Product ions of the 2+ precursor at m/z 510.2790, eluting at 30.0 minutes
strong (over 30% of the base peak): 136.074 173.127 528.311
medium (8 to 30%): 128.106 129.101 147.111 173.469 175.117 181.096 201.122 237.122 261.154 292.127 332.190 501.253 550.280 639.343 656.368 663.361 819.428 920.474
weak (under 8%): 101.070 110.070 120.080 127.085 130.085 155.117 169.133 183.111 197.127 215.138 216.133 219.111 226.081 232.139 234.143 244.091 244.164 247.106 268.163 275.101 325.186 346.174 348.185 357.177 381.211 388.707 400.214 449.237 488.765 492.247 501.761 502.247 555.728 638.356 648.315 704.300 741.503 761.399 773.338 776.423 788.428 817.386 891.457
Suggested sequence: VTYQPVAGGK
Match confidence: 0.99
Mods: none
Molecular formula: C46H74N12O14
Precursor error: -1.3 ppm
Share of listed intensity explained: 63%
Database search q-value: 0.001
Observed mass: 1018.543 Da
Peak identities:
| m/z | ion |
|---|---|
| 101.070 | immonium Q |
| 129.101 | y1-H2O |
| 130.085 | y1-NH3 |
| 136.074 | immonium Y |
| 147.111 | y1 |
| 169.133 | PV-CO internal |
| 173.127 | a2 |
| 183.111 | b2-H2O |
| 197.127 | PV internal |
| 201.122 | b2 |
| 216.133 | y5^2+ |
| 261.154 | y3 |
| 268.163 | PVA internal |
| 292.127 | YQ internal |
| 325.186 | QPV internal |
| 332.190 | y4 |
| 346.174 | b3-H2O |
| 492.247 | b4 |
| 501.761 | precursor-NH3^2+ |
| 528.311 | y6 |
| 639.343 | y7-NH3 |
| 656.368 | y7 |
| 819.428 | y8 |
| 920.474 | y9 |

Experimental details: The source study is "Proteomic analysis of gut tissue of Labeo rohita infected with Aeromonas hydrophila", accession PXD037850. Origin (species): Labeo rohita. Proteomic comparison of intestine tissue of Labeo rohita (rohu) infected with Aeromonas hydrophila versus PBS-injected controls, sampled 48 hours after challenge. Label-free discovery proteomics on four pooled samples per group, with targeted SRM validation. The digesting enzyme was trypsin. Fragmentation: HCD; instrument: Orbitrap Fusion.